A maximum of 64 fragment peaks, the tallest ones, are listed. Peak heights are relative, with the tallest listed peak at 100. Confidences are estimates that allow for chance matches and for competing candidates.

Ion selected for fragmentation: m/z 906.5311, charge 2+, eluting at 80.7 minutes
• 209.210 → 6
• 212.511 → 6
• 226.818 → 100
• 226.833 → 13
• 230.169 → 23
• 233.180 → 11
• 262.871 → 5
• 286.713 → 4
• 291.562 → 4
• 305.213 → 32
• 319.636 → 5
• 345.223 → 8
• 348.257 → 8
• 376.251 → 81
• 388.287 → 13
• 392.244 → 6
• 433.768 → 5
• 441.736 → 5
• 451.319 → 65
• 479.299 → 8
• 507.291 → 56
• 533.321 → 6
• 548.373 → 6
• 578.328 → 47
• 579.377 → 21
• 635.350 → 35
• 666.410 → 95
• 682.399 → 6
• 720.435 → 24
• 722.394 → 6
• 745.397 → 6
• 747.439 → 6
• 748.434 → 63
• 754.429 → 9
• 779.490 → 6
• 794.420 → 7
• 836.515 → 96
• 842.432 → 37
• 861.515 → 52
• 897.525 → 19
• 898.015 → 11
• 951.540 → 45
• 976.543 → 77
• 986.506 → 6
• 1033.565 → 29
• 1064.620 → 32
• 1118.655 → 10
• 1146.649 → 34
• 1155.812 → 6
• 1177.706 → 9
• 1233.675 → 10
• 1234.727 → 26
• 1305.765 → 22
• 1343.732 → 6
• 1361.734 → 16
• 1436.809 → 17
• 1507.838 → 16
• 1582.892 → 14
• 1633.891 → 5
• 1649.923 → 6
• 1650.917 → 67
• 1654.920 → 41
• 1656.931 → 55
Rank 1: [TMTpro]-AMAGLIDGISQK[TMTpro] - 99%
PTMs: a TMTpro tag on the N-terminus and a TMTpro tag on K12; Formula: C67[13C]14H140N16[15N]4O23S; Mass error: +0.2 ppm; Matched intensity: 67%; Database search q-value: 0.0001; Precursor neutral mass: 1811.048 Da; Stretches of unproven order: none
Peaks accounted for: 305.213: cleaved tag | 348.257: a1 | 376.251: b1 | 451.319: y1 | 479.299: a2 | 507.291: b2 | 578.328: b3 | 579.377: y2 | 635.350: b4 | 666.410: y3 | 720.435: a5 | 748.434: b5 | 779.490: y4 | 836.515: y5 | 861.515: b6 | 897.525: parent-H2O++ | 898.015: parent-NH3++ | 951.540: y6 | 976.543: b7 | 1033.565: b8 | 1064.620: y7 | 1118.655: a9 | 1146.649: b9 | 1177.706: y8 | 1233.675: b10 | 1234.727: y9 | 1305.765: y10 | 1343.732: b11-H2O | 1361.734: b11 | 1436.809: y11

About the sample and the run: The digest was prepared with trypsin. Acquisition instrument: Orbitrap Fusion Lumos.